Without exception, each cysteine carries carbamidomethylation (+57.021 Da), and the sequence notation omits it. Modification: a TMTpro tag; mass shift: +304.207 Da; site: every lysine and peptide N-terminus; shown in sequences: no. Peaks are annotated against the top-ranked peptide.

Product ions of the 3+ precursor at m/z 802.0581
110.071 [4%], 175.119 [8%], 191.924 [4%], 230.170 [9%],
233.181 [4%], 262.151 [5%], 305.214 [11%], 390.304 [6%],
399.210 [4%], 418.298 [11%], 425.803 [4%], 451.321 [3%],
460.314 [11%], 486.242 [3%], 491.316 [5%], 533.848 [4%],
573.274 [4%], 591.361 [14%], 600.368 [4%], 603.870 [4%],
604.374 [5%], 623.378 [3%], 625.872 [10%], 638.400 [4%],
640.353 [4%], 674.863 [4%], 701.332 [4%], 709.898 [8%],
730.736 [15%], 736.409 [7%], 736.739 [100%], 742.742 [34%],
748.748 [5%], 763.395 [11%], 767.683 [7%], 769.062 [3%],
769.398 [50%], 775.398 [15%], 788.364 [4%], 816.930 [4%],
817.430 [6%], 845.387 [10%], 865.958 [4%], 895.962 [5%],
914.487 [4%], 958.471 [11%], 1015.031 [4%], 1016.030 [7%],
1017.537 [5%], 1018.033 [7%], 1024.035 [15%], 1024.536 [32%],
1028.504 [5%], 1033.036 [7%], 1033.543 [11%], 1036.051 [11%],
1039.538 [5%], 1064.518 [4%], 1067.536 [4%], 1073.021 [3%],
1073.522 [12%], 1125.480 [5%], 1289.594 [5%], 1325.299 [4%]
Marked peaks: {"175.12": "y1 +R", "262.15": "y2 +S", "399.21": "y3 +H", "486.24": "y4 +S", "573.27": "y5 +S", "701.33": "y6 +Q", "788.36": "y7 +S", "845.39": "y8 +G", "958.47": "y9 +L", "418.30": "b1 +I", "425.80": "b2++ +K", "640.35": "b5++ +S(+79.97)FD", "1289.59": "y12-H3PO4", "460.31": "b3-H3PO4++", "533.85": "b4-H3PO4++", "591.36": "b5-H3PO4++", "674.86": "b6-H3PO4++", "390.30": "a1", "769.40": "prec-H3PO4+++", "110.07": "imm(H)", "305.21": "intact tag"}
Best candidate: IKS(+79.97)FDS(+79.97)LGSQSSHSR
Probability correct: 99%
Other contenders: nothing close
Modified residues: phosphorylation on S3 and phosphorylation on S6
Chemical formula: C84[13C]14H162N24[15N]4O37P2
Precursor mass error: +1.8 ppm
Share of listed intensity explained: 30%
Backbone bonds with an ion: 12 of 14
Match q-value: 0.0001
Organism: Mus musculus
Precursor neutral mass: 2403.152 Da

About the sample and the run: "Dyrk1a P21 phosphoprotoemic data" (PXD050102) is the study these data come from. The biological material was derived from Mus musculus. Enzyme used for proteolysis: trypsin. Note that the data were acquired on Orbitrap Fusion with HCD fragmentation.